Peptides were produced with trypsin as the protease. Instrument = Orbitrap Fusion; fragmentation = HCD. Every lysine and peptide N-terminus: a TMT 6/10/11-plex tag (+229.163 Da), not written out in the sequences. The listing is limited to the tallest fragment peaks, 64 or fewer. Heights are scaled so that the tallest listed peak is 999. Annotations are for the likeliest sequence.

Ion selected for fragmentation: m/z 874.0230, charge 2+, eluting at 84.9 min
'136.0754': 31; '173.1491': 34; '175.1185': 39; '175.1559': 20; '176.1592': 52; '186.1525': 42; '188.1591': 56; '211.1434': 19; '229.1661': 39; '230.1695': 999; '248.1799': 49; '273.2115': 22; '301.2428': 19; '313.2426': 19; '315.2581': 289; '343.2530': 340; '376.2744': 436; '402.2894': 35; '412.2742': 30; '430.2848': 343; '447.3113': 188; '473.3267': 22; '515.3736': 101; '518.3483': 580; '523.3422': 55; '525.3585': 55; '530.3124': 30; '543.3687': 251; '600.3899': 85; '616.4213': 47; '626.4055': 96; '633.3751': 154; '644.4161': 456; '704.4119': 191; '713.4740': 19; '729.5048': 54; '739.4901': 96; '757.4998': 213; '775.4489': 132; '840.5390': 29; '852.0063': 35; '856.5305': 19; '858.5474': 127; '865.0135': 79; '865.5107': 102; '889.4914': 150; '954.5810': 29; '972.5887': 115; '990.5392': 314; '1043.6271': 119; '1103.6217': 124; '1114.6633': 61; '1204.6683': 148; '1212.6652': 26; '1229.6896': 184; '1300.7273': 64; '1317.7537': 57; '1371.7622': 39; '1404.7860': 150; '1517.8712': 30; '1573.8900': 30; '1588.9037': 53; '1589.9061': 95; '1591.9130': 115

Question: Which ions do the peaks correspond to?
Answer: 230.1695: intact tag, 315.2581: a1, 343.2530: b1, 376.2744: y1, 402.2894: a2, 412.2742: b2-H2O, 430.2848: b2, 447.3113: y2, 515.3736: a3, 518.3483: y3, 525.3585: b3-H2O, 543.3687: b3, 616.4213: a4, 626.4055: b4-H2O, 633.3751: y4, 644.4161: b4, 704.4119: y5, 729.5048: a5, 739.4901: b5-H2O, 757.4998: b5, 775.4489: y6, 840.5390: b6-H2O, 858.5474: b6, 865.0135: p-H2O^2, 865.5107: p-NH3^2, 889.4914: y7, 954.5810: b7-H2O, 972.5887: b7, 990.5392: y8, 1043.6271: b8, 1103.6217: y9, 1114.6633: b9, 1204.6683: y10, 1212.6652: b10-NH3, 1229.6896: b10, 1300.7273: b11, 1317.7537: y11, 1371.7622: b12, 1404.7860: y12

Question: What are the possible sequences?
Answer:
* ISLTITNAADAAK (prob. 99%)

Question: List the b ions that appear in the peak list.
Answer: b1, b2, b3, b4, b5, b6, b7, b8, b9, b10, b11 and b12.

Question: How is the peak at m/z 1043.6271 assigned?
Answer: m/z: 1043.6271 | Ion: b8 | Description: the first 8 residues (ISLTITNA), charge 1+

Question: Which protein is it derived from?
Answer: Kismet, isoform C (kis, B7Z002), residues 5377 to 5389.

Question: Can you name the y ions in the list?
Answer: y1, y2, y3, y4, y5, y6, y7, y8, y9, y10, y11 and y12.